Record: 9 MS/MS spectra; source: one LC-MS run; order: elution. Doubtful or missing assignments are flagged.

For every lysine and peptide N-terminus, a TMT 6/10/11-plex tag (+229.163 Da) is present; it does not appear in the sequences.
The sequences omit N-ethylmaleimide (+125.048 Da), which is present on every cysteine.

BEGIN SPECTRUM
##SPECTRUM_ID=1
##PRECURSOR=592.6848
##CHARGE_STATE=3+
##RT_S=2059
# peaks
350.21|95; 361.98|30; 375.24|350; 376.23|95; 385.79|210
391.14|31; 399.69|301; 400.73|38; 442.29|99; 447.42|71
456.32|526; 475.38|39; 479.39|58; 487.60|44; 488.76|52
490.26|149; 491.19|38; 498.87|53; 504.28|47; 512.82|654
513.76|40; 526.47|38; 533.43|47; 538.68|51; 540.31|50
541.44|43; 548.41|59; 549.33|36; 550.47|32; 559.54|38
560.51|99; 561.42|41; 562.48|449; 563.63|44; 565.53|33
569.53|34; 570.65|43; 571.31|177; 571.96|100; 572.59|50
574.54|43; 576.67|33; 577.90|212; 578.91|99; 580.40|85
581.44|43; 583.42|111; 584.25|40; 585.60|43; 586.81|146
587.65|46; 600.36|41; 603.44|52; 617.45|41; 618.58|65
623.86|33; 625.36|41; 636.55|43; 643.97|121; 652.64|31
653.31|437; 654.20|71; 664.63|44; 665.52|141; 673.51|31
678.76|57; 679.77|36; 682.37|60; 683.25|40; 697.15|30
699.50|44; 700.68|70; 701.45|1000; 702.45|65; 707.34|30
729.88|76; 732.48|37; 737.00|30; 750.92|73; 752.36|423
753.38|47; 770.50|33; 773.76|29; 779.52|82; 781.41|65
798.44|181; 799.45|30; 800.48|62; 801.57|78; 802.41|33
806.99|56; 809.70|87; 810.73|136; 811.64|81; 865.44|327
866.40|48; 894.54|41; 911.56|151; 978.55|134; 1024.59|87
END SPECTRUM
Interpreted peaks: {"350.21": "b5^2", "375.24": "y3", "376.23": "y3 13C", "399.69": "b6^2", "456.32": "b7^2", "490.26": "y4", "491.19": "y4 13C", "512.82": "b8^2", "562.48": "b9^2", "586.81": "precursor-H2O^3", "643.97": "b10^2", "653.31": "y5", "654.20": "y5 13C", "699.50": "b5", "701.45": "b11^2", "752.36": "y6", "753.38": "y6 13C", "798.44": "b6", "799.45": "b6 13C", "865.44": "y7", "866.40": "y7 13C", "911.56": "b7", "978.55": "y8", "1024.59": "b8"}
Call: RGAQGVILVYDVTR (0.99)

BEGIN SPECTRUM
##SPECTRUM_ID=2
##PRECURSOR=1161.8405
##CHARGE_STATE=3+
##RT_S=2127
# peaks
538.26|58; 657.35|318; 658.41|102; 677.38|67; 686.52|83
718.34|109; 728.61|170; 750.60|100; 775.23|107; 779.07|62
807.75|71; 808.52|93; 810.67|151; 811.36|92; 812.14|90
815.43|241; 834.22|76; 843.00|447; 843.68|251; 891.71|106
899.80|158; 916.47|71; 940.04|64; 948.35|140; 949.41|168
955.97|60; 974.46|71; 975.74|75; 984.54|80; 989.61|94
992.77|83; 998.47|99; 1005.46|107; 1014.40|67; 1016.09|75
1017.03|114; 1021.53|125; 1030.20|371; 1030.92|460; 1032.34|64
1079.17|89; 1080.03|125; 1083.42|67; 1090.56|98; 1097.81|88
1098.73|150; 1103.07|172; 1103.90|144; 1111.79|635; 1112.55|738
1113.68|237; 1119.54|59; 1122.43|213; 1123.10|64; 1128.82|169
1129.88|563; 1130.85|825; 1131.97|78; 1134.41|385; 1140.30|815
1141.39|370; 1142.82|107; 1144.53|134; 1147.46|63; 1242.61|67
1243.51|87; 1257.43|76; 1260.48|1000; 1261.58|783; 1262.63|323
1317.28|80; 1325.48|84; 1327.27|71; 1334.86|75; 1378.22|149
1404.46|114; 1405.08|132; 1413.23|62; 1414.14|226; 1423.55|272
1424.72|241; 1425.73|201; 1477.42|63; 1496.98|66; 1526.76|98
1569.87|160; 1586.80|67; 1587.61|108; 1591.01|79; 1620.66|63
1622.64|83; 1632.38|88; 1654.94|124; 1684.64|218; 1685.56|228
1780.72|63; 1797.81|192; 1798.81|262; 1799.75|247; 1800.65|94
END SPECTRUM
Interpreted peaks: {"657.35": "y5", "658.41": "y5 13C", "686.52": "b9^2", "750.60": "b10^2", "779.07": "b11^2", "815.43": "y7", "843.00": "b13^2", "891.71": "b14^2", "899.80": "y15^2", "948.35": "b15^2", "1005.46": "b6", "1030.20": "b16^2", "1111.79": "b17^2", "1242.61": "y11-H2O", "1243.51": "y11-NH3", "1257.43": "b8", "1260.48": "y11 or b20^2", "1413.23": "b23^2", "1423.55": "y12", "1424.72": "y12 13C", "1586.80": "y13", "1684.64": "b13", "1685.56": "b13 13C", "1780.72": "y15-NH3", "1797.81": "y15", "1798.81": "y15 13C"}
Call: DGPM(+15.99)CMHDNQGGAPNYYPNSFSAPEQQR picked at isotope +2 (0.45) or DGPMCM(+15.99)HDNQGGAPNYYPNSFSAPEQQR picked at isotope +2 (0.35) or DGPM(+15.99)CMHDNQGGAPNYYPN(+0.98)SFSAPEQQR picked at isotope +1 (0.10)

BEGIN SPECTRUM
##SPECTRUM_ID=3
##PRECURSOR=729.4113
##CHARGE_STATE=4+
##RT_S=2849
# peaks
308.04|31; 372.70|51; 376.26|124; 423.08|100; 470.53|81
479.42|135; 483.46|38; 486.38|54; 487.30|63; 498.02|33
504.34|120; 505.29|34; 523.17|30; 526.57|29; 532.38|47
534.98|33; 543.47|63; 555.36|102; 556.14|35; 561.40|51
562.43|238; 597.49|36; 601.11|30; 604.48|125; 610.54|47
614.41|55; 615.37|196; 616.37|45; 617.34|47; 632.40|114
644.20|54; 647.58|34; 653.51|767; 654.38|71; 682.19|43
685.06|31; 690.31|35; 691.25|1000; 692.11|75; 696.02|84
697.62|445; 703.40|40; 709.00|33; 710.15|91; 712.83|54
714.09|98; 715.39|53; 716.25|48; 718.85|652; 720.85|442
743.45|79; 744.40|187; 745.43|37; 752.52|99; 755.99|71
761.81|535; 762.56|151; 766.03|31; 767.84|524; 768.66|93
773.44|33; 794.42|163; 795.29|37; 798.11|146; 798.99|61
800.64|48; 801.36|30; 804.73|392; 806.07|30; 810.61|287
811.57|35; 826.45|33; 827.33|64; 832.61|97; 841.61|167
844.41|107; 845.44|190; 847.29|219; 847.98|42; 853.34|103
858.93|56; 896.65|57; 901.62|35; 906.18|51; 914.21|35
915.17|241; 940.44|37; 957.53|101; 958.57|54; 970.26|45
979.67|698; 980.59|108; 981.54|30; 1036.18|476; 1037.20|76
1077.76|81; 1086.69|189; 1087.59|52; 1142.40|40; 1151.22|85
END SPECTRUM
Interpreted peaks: {"376.26": "y1", "423.08": "y5^2", "479.42": "y6^2", "504.34": "y2", "505.29": "y2 13C", "562.43": "b6^2", "615.37": "y3-NH3", "616.37": "y3-NH3 13C", "632.40": "y3", "653.51": "b14^3", "691.25": "b15^3", "696.02": "b9^2", "718.85": "b16^3", "744.40": "y4-NH3", "745.43": "y4-NH3 13C", "761.81": "b17^3 or y4", "798.11": "b11^2", "804.73": "b18^3", "810.61": "y12-H2O^2", "832.61": "b12-H2O^2", "841.61": "b12^2", "844.41": "y5", "896.65": "y14^2", "915.17": "b13^2", "957.53": "y6", "958.57": "y6 13C", "979.67": "b14^2", "1036.18": "b15^2", "1077.76": "b16^2", "1086.69": "y7", "1087.59": "y7 13C"}
Call: AAHKQEPGLGFSFELT(-18.01)EQQK (0.85)

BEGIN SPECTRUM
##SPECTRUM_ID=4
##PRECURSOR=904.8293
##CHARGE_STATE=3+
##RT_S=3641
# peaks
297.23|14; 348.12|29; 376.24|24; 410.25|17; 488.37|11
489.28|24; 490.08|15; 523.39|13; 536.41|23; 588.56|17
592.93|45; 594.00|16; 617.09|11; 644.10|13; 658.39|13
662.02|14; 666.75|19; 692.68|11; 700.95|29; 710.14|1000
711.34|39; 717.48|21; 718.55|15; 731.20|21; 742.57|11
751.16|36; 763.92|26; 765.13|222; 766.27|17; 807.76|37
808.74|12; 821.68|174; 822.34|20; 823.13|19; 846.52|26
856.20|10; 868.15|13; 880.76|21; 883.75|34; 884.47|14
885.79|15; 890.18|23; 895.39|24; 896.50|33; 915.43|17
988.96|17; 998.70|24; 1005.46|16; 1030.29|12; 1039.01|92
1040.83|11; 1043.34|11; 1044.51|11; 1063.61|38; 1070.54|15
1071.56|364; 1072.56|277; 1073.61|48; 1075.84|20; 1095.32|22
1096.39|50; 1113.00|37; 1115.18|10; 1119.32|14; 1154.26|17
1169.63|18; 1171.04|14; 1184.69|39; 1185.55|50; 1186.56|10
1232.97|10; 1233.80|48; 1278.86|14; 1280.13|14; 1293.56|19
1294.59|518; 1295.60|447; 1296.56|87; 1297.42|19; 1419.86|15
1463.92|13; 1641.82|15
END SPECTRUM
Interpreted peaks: none made
Call: unidentified

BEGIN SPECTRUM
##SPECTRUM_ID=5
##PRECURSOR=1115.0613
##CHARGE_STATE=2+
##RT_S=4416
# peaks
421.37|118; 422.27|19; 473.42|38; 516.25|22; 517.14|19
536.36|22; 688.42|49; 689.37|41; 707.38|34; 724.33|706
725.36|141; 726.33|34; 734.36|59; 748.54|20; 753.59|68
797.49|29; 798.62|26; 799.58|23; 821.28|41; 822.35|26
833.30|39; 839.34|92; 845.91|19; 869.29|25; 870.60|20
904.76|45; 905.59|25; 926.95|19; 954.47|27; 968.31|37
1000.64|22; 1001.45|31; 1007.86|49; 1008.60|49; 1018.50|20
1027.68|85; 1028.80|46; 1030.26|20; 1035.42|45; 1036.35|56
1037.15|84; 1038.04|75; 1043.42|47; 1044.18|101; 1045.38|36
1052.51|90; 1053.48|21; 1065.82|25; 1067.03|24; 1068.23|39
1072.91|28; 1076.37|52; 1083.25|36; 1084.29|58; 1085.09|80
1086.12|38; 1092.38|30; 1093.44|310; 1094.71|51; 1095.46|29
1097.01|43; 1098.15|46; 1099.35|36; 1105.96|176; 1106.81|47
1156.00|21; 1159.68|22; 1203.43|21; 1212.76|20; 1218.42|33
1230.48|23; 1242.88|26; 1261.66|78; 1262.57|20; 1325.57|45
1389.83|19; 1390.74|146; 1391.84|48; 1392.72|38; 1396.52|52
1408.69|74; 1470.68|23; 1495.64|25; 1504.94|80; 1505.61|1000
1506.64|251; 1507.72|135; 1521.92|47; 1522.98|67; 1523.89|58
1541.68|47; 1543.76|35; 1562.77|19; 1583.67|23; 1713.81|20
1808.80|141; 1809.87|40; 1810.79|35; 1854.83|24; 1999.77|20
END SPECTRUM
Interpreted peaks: {"421.37": "y3", "422.27": "y3 13C", "536.36": "y4", "707.38": "y6-NH3", "724.33": "y6", "725.36": "y6 13C", "734.36": "b3", "821.28": "y7-H2O", "833.30": "b4", "839.34": "y7", "968.31": "y8", "1105.96": "precursor-H2O^2", "1261.66": "b6", "1262.57": "b6 13C", "1325.57": "y9", "1390.74": "b7", "1391.84": "b7 13C", "1505.61": "b8", "1506.64": "b8 13C", "1562.77": "b9", "1808.80": "b11", "1809.87": "b11 13C"}
Call: FCEVAKEN(+0.98)GMDVFR (0.98)

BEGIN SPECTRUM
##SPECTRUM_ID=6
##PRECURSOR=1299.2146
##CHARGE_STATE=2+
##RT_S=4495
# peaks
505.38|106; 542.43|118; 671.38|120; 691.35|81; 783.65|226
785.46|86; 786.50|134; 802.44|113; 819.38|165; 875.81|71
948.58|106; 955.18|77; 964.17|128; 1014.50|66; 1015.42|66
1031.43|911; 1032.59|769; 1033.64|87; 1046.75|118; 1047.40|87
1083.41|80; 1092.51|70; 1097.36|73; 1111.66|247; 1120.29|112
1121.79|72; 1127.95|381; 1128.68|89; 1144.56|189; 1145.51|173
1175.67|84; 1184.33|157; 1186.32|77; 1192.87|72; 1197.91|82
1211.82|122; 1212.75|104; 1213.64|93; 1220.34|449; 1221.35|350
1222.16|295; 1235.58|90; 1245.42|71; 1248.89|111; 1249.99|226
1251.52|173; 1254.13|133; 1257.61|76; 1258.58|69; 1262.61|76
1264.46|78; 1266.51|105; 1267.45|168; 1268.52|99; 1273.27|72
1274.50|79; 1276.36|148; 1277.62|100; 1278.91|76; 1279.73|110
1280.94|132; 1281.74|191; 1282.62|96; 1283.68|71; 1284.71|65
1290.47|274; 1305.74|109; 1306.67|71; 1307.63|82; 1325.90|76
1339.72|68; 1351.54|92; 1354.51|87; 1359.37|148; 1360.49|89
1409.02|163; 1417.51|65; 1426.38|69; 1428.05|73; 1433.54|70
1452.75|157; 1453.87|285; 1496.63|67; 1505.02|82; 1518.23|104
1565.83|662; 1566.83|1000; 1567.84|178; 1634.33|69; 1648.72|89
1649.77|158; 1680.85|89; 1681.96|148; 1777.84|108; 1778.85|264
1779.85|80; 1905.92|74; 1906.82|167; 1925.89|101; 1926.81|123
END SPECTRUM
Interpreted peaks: {"505.38": "y2", "542.43": "b3", "671.38": "b4", "691.35": "y3", "783.65": "y8^2", "785.46": "b5", "802.44": "y4-NH3", "819.38": "y4", "948.58": "y5", "1014.50": "b7-NH3", "1031.43": "b7", "1127.95": "y14^2", "1144.56": "b8", "1145.51": "b8 13C", "1274.50": "b9-NH3", "1305.74": "y6", "1306.67": "y6 13C", "1452.75": "y7", "1565.83": "y8", "1648.72": "b10", "1680.85": "y9", "1777.84": "b11", "1905.92": "b12", "1925.89": "y11", "1926.81": "y11 13C"}
Call: LAQENMDLFKEQWEK picked at isotope +1 (0.95)

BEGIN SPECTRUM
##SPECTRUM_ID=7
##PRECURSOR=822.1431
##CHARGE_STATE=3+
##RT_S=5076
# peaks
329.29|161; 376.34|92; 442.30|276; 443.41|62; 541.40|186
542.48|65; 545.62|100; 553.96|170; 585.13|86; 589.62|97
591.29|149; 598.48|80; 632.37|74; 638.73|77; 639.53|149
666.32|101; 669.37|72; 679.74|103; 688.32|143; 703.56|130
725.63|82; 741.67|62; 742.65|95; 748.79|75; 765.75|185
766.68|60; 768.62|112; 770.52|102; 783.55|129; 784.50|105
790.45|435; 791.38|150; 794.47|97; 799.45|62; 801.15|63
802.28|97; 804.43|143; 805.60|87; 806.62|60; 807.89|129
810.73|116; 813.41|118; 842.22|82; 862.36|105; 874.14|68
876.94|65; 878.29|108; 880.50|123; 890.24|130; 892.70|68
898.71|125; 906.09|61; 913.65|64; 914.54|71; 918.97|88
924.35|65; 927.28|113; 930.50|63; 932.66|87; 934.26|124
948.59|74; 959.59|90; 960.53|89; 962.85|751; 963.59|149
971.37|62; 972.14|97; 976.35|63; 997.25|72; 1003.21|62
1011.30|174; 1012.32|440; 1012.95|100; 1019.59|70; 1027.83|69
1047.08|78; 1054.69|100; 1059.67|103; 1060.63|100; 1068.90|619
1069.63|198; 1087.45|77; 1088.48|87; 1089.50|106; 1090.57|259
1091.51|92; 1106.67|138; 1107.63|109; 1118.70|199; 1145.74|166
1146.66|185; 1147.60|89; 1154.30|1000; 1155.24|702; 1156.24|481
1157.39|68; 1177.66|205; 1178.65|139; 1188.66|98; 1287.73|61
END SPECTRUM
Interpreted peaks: {"329.29": "b1", "376.34": "y1", "442.30": "b2", "443.41": "b2 13C", "541.40": "b3", "542.48": "b3 13C", "553.96": "y5^2", "598.48": "b4", "669.37": "b5", "703.56": "y8^2", "783.55": "b6", "898.71": "y11^2", "930.50": "b7", "934.26": "y12^2", "959.59": "y4", "962.85": "y13^2", "1012.32": "y14^2", "1059.67": "b8", "1068.90": "y15^2", "1106.67": "y5", "1107.63": "y5 13C", "1177.66": "y6", "1178.65": "y6 13C", "1188.66": "b9", "1287.73": "b10"}
Call: VLVGANFEEVAFD(-18.01)EKK (0.75) or VLVGANFEEVAFDE(-18.01)KK (0.15)
Positional isomers that this scan does not fully resolve.

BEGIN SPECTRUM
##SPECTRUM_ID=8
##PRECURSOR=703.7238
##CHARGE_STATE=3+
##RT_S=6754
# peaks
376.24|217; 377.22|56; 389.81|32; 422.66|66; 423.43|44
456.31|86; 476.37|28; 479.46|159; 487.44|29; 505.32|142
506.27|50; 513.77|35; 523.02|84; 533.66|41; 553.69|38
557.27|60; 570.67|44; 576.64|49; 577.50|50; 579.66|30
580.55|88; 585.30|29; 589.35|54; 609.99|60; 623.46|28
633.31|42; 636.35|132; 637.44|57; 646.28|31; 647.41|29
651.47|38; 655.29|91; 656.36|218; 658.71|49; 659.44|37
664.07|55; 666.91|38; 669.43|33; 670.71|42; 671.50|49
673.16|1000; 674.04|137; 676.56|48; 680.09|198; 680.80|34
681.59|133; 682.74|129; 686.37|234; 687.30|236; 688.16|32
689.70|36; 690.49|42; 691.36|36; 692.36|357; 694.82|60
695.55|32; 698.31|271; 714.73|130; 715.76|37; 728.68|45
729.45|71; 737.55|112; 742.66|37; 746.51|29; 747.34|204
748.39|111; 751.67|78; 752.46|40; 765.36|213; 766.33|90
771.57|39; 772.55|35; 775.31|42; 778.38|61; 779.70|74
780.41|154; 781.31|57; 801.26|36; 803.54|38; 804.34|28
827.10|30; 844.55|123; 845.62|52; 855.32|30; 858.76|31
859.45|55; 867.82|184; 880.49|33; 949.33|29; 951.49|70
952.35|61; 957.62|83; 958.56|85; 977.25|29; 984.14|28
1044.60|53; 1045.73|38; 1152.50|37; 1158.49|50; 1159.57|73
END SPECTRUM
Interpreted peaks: {"376.24": "y1", "377.22": "y1 13C", "456.31": "b2", "479.46": "b6^2", "505.32": "y2", "506.27": "y2 13C", "523.02": "b7^2", "633.31": "y8^2", "636.35": "y3", "637.44": "y3 13C", "673.16": "b9^2", "681.59": "b4", "714.73": "y9^2", "737.55": "b10^2", "747.34": "y4-H2O", "765.36": "y4", "766.33": "y4 13C", "844.55": "b5", "845.62": "b5 13C", "867.82": "b12^2", "951.49": "y5", "957.62": "b6", "1044.60": "b7", "1045.73": "b7 13C", "1152.50": "y7"}
Call: ILPQYLSNWT(+27.99)MEK (0.90)

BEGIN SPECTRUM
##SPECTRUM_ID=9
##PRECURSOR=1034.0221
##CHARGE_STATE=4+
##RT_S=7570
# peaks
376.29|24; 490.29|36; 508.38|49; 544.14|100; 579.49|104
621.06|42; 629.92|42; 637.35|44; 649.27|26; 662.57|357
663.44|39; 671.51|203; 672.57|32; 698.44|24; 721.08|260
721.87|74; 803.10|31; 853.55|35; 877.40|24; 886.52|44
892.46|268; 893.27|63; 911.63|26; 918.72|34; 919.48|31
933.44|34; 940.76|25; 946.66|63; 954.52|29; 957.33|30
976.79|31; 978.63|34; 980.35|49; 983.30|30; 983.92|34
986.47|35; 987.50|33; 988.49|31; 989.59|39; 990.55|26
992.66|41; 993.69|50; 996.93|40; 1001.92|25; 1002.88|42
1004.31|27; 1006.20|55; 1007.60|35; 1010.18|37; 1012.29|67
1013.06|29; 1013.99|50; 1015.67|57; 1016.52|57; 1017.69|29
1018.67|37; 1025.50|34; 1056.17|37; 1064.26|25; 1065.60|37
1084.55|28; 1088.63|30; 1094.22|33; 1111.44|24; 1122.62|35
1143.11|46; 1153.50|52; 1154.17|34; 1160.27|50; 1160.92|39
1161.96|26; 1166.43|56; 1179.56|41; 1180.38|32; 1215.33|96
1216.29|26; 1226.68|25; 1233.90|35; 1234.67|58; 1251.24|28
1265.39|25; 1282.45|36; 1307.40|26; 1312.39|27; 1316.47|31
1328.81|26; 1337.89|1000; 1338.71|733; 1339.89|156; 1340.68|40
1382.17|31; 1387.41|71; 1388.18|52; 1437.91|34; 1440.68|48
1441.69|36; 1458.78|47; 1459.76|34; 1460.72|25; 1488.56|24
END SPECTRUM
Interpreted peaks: {"376.29": "y1", "490.29": "y3", "544.14": "b7^2", "579.49": "b8^2", "637.35": "y4", "671.51": "b10-H2O^2", "721.08": "b11-H2O^2", "886.52": "b5", "892.46": "b14^2 or y21^3", "1215.33": "b29^3", "1337.89": "y21^2", "1458.78": "b11"}
Call: MLHFQEAATTVPPMCLLPNSHYEQVMTAFGGK picked at isotope +1 (0.35) or MLHFQEAATTVPPMCLLPNSHYEQ(+0.98)VMTAFGGK (0.25) or MLHFQEAATTVPPMCLLPN(+0.98)SHYEQVMTAFGGK (0.20)

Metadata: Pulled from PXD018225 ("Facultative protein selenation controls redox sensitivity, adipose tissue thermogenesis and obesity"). This one is from Mus musculus. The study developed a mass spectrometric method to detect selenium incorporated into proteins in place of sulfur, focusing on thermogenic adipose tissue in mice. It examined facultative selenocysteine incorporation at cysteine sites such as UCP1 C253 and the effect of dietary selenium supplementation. The proteins underwent trypsin digestion. Setup: LTQ Orbitrap Velos, CID. The fragment scans are low resolution (about ±0.5 m/z).